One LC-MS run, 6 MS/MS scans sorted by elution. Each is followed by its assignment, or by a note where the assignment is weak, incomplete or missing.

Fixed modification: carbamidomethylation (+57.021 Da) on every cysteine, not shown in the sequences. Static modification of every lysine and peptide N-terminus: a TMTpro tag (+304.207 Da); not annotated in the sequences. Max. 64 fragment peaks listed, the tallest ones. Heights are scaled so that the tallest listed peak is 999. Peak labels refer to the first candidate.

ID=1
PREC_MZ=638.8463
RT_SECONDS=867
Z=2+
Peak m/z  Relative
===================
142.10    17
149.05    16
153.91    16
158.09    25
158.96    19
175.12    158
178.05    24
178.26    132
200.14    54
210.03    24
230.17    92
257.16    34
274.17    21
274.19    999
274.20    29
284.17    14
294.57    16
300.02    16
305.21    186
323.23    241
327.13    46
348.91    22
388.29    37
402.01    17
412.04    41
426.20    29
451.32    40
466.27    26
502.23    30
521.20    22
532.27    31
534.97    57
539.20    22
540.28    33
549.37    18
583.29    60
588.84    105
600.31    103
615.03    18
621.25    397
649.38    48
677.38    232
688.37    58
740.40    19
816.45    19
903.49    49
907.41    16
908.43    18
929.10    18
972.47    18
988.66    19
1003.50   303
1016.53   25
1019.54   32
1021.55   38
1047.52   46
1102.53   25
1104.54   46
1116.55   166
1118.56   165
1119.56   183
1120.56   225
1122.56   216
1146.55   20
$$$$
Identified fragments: none
Ranked matches: no confident match

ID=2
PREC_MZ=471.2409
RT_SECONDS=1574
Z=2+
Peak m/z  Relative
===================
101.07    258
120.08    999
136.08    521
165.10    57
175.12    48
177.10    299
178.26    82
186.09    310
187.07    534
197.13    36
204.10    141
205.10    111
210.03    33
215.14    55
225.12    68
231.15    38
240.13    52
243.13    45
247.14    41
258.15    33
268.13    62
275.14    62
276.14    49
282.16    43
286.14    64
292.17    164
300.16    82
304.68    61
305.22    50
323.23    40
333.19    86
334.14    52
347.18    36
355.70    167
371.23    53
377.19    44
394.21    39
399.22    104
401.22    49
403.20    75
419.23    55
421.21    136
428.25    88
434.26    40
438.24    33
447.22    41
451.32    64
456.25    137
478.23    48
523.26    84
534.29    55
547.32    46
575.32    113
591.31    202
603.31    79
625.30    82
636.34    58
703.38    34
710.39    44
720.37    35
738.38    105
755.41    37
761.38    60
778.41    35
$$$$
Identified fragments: none
Ranked matches: unknown

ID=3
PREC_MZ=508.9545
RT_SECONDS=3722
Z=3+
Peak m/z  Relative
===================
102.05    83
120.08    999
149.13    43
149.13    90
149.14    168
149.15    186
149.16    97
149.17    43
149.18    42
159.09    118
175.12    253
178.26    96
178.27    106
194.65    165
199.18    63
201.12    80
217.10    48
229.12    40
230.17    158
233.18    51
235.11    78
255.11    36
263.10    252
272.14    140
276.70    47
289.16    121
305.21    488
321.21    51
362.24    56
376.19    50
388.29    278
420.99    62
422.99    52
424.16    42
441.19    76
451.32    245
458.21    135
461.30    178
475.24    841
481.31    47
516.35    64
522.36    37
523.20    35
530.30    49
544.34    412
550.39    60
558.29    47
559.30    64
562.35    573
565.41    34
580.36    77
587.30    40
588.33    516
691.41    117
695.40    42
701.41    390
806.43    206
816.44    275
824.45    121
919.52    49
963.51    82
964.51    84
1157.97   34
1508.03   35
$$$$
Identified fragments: none
Ranked matches: no reliable match

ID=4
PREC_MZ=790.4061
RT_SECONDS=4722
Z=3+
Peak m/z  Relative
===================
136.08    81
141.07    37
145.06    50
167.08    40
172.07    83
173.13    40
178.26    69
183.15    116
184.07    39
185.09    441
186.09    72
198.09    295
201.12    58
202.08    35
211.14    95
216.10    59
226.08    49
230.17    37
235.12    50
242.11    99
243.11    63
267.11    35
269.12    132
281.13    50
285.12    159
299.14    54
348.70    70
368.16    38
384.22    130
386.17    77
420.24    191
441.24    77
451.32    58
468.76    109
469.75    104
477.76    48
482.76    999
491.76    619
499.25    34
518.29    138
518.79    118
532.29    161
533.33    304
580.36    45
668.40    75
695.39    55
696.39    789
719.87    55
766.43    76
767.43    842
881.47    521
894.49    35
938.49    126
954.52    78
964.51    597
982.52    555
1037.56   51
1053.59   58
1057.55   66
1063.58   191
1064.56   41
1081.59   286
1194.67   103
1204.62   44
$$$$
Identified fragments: none
Ranked matches: unknown

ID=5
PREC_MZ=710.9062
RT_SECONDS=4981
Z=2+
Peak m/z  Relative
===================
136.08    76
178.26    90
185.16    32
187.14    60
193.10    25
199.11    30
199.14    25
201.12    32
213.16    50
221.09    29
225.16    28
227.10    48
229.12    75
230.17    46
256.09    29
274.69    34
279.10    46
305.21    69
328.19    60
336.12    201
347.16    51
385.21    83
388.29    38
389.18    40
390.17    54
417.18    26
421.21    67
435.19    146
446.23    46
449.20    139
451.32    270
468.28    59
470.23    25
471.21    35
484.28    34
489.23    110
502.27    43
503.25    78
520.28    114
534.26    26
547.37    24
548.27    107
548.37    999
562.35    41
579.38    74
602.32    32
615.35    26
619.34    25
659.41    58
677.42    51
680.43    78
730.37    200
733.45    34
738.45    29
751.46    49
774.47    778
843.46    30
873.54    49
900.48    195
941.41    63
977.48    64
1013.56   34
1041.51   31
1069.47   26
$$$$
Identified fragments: none
Ranked matches: no peptide assigned

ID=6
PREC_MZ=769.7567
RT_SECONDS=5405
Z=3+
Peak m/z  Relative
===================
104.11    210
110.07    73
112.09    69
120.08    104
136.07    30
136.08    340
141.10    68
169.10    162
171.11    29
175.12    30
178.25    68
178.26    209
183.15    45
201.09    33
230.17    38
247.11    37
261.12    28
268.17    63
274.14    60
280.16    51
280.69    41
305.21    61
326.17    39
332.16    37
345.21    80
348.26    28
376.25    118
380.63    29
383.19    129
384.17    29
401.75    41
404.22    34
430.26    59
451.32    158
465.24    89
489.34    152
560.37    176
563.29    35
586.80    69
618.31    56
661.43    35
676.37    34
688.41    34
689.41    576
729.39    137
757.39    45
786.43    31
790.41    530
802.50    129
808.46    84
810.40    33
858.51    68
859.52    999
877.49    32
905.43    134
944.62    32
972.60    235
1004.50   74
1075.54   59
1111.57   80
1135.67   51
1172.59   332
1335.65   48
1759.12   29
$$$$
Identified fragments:
451.32: y_1 +K
489.34: b_2 +LA
560.37: b_3 +A
689.41: b_4 +E
859.52: b_6 +GI
1135.67: b_8 +YI
661.43: a_4
171.11: GI internal
201.09: AE internal
136.08: immonium Y
305.21: whole tag
Ranked matches:
1) LAAEGIYINMNAYQK (low)
2) LAAEIGYINMNAYQK (very low)
The order of two neighbouring residues is in doubt.

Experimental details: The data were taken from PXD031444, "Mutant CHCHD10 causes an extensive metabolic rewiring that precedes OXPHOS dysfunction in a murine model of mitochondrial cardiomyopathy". Organism: Mus musculus. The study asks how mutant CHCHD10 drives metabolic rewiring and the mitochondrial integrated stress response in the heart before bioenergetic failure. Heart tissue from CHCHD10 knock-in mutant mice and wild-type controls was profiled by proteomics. Conditions of this sample: material: heart. Cleaved with trypsin. Fragmentation was carried out by HCD, with Orbitrap Fusion Lumos as the instrument.